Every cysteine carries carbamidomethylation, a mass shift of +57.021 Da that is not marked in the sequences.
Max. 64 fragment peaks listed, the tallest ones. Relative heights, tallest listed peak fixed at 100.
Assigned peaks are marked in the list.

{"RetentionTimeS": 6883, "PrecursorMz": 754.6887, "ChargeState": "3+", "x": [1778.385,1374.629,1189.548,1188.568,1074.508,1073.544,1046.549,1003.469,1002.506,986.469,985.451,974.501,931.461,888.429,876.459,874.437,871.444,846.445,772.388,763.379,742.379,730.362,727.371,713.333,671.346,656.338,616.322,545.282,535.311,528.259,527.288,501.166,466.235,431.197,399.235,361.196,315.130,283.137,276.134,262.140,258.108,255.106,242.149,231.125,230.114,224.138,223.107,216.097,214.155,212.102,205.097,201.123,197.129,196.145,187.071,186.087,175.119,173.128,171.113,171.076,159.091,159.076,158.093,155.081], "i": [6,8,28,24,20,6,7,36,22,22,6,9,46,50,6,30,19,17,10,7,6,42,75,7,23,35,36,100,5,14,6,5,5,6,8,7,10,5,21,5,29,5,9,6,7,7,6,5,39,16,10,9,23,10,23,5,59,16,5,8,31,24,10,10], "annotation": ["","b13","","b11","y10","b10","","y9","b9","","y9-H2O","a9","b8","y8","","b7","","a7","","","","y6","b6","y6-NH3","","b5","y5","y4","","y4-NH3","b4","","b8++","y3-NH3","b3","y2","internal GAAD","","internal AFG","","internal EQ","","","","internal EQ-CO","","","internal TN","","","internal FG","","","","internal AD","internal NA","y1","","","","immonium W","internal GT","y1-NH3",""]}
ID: RLEQEAFGAADADGTNAPSWR
Posterior probability: 99%
PTMs: none; Elemental formula: C96H144N30O34; Protein: Ras-interacting protein 1 (Rasip1, Q3U0S6); Residues: 256-276; Precursor neutral mass: 2261.044 Da; Residues the ladder does not order: R1-E3, G14-T15, P18-S19

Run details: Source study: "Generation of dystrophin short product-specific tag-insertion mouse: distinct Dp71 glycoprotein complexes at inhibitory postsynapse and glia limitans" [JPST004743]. Sample origin: Mus musculus. Proteolysis: trypsin. Setup: Q Exactive, HCD.